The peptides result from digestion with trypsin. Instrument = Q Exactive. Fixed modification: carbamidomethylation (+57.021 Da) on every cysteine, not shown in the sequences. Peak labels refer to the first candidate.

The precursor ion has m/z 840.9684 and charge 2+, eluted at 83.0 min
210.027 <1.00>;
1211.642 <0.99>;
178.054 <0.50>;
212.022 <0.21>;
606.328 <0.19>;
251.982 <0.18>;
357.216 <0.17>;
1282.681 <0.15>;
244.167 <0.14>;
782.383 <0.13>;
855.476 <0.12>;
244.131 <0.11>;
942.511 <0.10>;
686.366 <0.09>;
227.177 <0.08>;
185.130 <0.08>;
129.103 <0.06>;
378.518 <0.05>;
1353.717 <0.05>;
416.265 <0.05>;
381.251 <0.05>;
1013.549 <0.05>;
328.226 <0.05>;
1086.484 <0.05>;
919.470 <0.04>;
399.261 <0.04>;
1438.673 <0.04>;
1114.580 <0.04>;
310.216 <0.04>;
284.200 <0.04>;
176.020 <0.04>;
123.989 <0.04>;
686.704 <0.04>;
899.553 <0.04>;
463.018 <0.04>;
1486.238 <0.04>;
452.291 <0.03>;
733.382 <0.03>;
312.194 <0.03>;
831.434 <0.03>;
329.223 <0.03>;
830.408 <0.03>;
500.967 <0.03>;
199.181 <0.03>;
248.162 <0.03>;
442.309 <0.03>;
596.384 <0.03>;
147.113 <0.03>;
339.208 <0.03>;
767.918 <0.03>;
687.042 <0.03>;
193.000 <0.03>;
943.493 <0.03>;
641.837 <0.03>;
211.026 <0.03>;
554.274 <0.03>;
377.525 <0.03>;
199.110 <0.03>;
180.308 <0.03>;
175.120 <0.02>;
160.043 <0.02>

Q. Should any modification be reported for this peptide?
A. None to report.

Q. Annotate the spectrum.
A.
- 175.120: y1
- 416.265: y4
- 855.476: y8
- 942.511: y9
- 1013.549: y10
- 1114.580: y11
- 1211.642: y12
- 606.328: y12(2+)
- 1282.681: y13
- 641.837: y13(2+)
- 1353.717: y14
- 227.177: b2
- 328.226: b3
- 399.261: b4
- 310.216: b3-H2O
- 381.251: b4-H2O
- 452.291: b5-H2O
- 199.181: a2
- 244.131: internal TAA
- 357.216: internal LTAA

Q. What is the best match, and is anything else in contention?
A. LLTAAPTASPNLDAVAR, 99%

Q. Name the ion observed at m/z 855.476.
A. The peak at m/z 855.476 comes from y8, that is, the last 8 residues (PNLDAVAR), charge 1+.

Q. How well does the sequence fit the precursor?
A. The calculated m/z comes out at 840.9676, for an error of +1.0 ppm.